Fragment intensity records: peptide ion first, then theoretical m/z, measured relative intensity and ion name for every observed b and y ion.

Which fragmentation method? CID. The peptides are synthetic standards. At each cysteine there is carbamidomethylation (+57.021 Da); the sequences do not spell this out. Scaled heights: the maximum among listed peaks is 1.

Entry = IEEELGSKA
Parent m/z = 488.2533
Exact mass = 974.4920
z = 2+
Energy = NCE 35
mz | height | Ion
218.150 | 0.040 | y2
243.134 | 0.410 | b2
305.182 | 0.040 | y3
362.203 | 0.220 | y4
372.177 | 0.070 | b3
431.711 | 0.010 | y8^2
443.729 | 0.490 | b8^2
475.287 | 0.100 | y5
501.219 | 0.080 | b4
604.330 | 0.130 | y6
614.303 | 0.170 | b5
671.325 | 0.040 | b6
733.373 | 1.000 | y7
758.357 | 0.250 | b7
862.415 | 0.130 | y8
886.452 | 0.030 | b8
//

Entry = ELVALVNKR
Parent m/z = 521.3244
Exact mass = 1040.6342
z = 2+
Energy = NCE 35
mz | height | Ion
175.119 | 0.090 | y1
243.134 | 0.300 | b2
303.214 | 0.040 | y2
315.208 | 0.100 | y5^2
342.202 | 0.130 | b3
350.727 | 0.250 | y6^2
400.261 | 0.700 | y7^2
413.239 | 0.100 | b4
417.257 | 0.350 | y3
456.803 | 0.230 | y8^2
516.325 | 0.380 | y4
526.324 | 0.030 | b5
625.392 | 0.030 | b6
629.409 | 0.570 | y5
700.446 | 1.000 | y6
799.515 | 0.410 | y7
867.530 | 0.010 | b8
//

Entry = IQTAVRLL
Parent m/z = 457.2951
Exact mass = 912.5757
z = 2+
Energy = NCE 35
mz | height | Ion
242.150 | 0.440 | b2
245.186 | 0.030 | y2
335.206 | 0.030 | b6^2
343.198 | 0.090 | b3
391.748 | 0.250 | b7^2
400.753 | 0.070 | y7^2
401.287 | 0.100 | y3
414.235 | 0.050 | b4
500.355 | 0.090 | y4
513.303 | 0.030 | b5
571.393 | 0.150 | y5
669.404 | 0.040 | b6
672.440 | 1.000 | y6
782.488 | 0.040 | b7
800.499 | 0.010 | y7
//